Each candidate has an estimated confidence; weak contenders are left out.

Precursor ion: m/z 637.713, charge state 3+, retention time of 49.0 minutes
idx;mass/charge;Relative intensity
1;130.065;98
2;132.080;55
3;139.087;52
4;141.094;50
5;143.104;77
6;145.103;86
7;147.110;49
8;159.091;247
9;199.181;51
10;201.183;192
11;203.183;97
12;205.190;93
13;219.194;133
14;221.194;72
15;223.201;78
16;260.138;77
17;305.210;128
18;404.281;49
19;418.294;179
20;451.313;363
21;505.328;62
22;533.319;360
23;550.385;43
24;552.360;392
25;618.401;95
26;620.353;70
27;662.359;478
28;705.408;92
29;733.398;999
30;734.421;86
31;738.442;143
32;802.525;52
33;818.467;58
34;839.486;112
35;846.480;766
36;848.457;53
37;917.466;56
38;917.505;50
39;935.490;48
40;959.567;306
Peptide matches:
1. (+304.21)-IDEAILITWTK(+304.21) [high]
Monoisotopic mass: 1910.1338 Da
Protein's organism: Felis catus
Ions assigned:
451.31: y1
552.36: y2
738.44: y3
839.49: y4
418.29: b1
533.32: b2
662.36: b3
733.40: b4
846.48: b5
959.57: b6
505.33: a2
159.09: immonium W
305.21: tag ion

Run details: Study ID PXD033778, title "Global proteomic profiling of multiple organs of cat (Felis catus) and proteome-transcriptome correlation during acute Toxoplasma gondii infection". Sample origin: Felis catus. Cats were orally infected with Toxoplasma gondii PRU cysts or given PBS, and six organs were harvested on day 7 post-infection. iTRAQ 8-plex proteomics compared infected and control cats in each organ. Conditions of this sample: time: 7 days post-infection. Proteolytic enzyme: trypsin. Spectrometer: TripleTOF 5600.